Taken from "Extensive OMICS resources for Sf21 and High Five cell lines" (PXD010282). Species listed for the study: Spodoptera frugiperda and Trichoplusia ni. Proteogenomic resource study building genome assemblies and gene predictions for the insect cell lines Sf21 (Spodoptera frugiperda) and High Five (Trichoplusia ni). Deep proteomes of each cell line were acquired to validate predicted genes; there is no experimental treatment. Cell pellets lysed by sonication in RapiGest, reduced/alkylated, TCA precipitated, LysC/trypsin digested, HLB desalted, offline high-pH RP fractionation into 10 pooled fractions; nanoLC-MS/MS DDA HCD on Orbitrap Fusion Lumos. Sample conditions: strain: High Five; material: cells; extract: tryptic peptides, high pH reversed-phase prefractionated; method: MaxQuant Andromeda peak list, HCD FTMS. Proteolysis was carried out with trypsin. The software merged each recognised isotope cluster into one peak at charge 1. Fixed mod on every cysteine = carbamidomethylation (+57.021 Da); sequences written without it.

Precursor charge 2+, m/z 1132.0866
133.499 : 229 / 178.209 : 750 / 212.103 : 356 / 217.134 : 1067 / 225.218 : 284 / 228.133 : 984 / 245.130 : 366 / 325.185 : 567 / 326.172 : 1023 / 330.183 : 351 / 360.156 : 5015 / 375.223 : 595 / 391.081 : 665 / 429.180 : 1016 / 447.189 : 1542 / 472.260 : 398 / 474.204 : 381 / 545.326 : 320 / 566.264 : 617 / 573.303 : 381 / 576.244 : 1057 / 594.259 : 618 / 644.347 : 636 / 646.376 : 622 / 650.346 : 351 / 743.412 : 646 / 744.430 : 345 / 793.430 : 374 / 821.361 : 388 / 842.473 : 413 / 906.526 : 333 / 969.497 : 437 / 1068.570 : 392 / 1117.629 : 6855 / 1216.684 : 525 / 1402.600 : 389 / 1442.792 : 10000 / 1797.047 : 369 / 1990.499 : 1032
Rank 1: INPFDSFPEVPNLFTAVVEK - confident, 99%
Molecular formula: C107H159N23O31
Calculated monoisotopic mass: 2262.1572 Da
Intensity explained: 74%
Backbone bonds with an ion: 11 of 19
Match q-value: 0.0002
Source protein: Juvenile hormone esterase-like isoform X1 (LOC113498447, A0A7E5W0T6)
Protein positions: 282-301
Protein's organism: Trichoplusia ni
Order taken from the database: I1-N2, D5-F7, P8-E9, P11-N12, A16-V17, V18-K20
Fragment annotation:
- NP internal, 212.103
- PF-CO internal, 217.134
- b2, 228.133
- PF internal, 245.130
- b3, 325.185
- PEV internal, 326.172
- PFD internal, 360.156
- y3, 375.223
- PFDS internal, 447.189
- b4, 472.260
- y5, 545.326
- PNLFT internal, 573.303
- y6, 646.376
- PEVPNL internal, 650.346
- y7, 793.430
- y8, 906.526
- y10, 1117.629
- y11, 1216.684
- y13, 1442.792